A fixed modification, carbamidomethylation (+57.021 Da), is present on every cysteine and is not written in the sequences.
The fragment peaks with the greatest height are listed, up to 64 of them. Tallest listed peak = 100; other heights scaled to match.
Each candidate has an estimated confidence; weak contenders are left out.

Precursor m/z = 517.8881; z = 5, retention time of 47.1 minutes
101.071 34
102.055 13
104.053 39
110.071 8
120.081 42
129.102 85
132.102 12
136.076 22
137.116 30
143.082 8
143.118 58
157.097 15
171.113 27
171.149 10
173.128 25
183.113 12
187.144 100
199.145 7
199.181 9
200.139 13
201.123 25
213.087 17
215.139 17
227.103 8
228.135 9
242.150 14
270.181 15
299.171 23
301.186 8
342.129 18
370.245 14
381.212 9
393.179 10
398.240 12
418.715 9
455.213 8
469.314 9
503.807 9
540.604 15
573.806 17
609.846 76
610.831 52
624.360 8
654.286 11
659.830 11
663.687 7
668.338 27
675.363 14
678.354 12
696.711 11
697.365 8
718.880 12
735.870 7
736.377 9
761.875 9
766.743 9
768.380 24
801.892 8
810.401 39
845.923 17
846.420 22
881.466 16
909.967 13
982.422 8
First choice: VGLQVVAVKAPGFGDNRKNQLKDM selected as M+1
Confidence in the match: 0.90
Could also be: none
Bonds covered: 12 of 23
Measured neutral mass: 2584.404 Da (M+1 peak)
Marked peaks: 101.071: imm(Q) | 104.053: imm(M) | 120.081: imm(F) | 129.102: a2 | 157.097: b2 | 270.181: b3 | 299.171: internal-GLQ | 370.245: a4 | 381.212: b4-17 | 393.179: y3 | 398.240: b4 | 540.604: y14(3+) | 573.806: y9(2+) | 659.830: y11(2+) | 663.687: y18(3+) | 696.711: y19(3+) | 761.875: y13(2+) | 801.892: y14-17(2+) | 810.401: y14(2+) | 845.923: y15(2+) | 846.420: y15(2+) isotope | 909.967: y16(2+)

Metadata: The sample was prepared from Homo sapiens. Recorded for this sample: strain: MCF-7; material: cell lysate; method: SILAC, Q Exactive; silac pair: MCF-7 vs MCF-7 control. Precursor fragmentation: HCD.